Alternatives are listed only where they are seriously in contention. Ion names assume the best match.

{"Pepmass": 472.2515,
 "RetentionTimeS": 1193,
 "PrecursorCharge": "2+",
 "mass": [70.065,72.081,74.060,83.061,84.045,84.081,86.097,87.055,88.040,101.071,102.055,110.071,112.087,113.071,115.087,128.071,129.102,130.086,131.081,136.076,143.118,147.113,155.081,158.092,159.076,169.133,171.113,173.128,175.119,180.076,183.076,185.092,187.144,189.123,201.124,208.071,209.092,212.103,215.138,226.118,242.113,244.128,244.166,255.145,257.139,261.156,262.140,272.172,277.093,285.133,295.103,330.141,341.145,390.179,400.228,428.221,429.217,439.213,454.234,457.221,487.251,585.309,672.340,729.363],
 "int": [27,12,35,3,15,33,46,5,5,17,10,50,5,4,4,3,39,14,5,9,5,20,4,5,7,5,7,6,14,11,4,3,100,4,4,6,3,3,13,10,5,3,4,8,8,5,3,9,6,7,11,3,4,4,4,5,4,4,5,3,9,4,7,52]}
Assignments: {"175.119": "y1", "272.172": "y2", "400.228": "y3", "585.309": "y5", "729.363": "y7", "215.138": "b2", "158.092": "y1-NH3", "255.145": "y2-NH3", "74.060": "a1", "187.144": "a2", "244.166": "a3", "143.118": "int. LG-CO", "171.113": "int. LG", "226.118": "int. QP", "330.141": "int. GSNA", "70.065": "P immonium", "84.045": "Q-NH3 immonium", "86.097": "L/I immonium", "87.055": "N immonium", "101.071": "Q immonium", "112.087": "R-NH3 immonium"}
Top candidate: TLGSNAQPR 99%
Mods: none; Formula: C38H66N14O14; Theoretical neutral mass: 942.4883 Da; Error: +0.2 ppm; Bond coverage: 5 of 8; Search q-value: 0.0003; Observed mass: 942.488 Da; Order not shown by the fragments: T1-L2, G3-S4, N5-A6

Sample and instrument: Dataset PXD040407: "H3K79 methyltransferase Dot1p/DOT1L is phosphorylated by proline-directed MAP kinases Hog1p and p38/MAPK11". Organism(s): Saccharomyces cerevisiae. Peptides analysed by nano-LC-MS/MS with HCD on an Orbitrap (Q Exactive). Sample conditions: material: purified Dot1p protein (gel band). The sample was digested using trypsin. Mass spectrometer: Q Exactive HF.